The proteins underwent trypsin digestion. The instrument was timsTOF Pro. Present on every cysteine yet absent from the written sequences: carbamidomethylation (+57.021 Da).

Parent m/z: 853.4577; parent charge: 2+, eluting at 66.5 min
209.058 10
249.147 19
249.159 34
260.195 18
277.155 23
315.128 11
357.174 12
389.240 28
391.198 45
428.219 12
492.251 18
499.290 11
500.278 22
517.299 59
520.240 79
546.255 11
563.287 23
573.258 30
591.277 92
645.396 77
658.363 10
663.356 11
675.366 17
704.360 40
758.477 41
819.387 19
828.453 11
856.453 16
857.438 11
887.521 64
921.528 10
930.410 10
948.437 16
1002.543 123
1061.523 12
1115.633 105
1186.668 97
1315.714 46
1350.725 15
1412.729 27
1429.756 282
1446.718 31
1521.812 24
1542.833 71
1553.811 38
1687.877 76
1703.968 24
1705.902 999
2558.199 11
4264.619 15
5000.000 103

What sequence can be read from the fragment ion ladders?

At charge 2+, a precursor m/z of 853.4577 gives a neutral mass of 1704.901 Da.

y series (read from the C-terminus; start 19.018, water plus a proton):
y2 260.195: +241.177 = a gap, perhaps K + L/I
y3 389.240: +129.045 = E
y4 517.299: +128.059 = Q
y5 645.396: +128.097 = K
y6 758.477: +113.081 = L/I
y7 887.521: +129.044 = E
y8 1002.543: +115.022 = D
y9 1115.633: +113.090 = L/I
y10 1186.668: +71.035 = A
y11 1315.714: +129.046 = E
y12 1429.756: +114.042 = N
y13 1542.833: +113.077 = L/I
Delta mass, final y ion to intact peptide (MH+): 163.08 = Y

b fragments, read from the N-terminus, starting with one proton (1.007):
b2 277.155: +276.148 = a gap, perhaps L/I + Y
b3 391.198: +114.043 = N
b4 520.240: +129.042 = E
b5 591.277: +71.037 = A
b6 704.360: +113.083 = L/I
b7 819.387: +115.027 = D
b8 948.437: +129.050 = E
b9 1061.523: +113.086 = L/I
b? 1446.718: +385.195 = a stretch that the mass alone does not identify
Beyond the last b ion, up to the whole peptide (MH+, less water): 241.18 = a gap, perhaps K + L/I

These steps get as far as YLNEALDELKQE<241.177>, leaving the gaps open. I and L are not distinguished.

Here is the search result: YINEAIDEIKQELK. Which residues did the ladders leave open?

241.177 Da is LK, whose residues add up to 241.179.
The whole peptide comes to 1704.893 Da, against 1704.901 measured.

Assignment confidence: 0.99
Identified fragments: 249.16 [a2] | 260.20 [y2] | 277.16 [b2] | 315.13 [int. NEA] | 389.24 [y3] | 391.20 [b3] | 499.29 [y4-H2O] | 500.28 [y4-NH3] | 517.30 [y4] | 520.24 [b4] | 563.29 [a5] | 591.28 [b5] | 645.40 [y5] | 658.36 [y11 2+] | 704.36 [b6] | 758.48 [y6] | 819.39 [b7] | 887.52 [y7] | 930.41 [b8-H2O] | 948.44 [b8] | 1002.54 [y8] | 1061.52 [b9] | 1115.63 [y9] | 1186.67 [y10] | 1315.71 [y11] | 1412.73 [y12-NH3] | 1429.76 [y12] | 1446.72 [b12] | 1542.83 [y13] | 1705.90 [parent]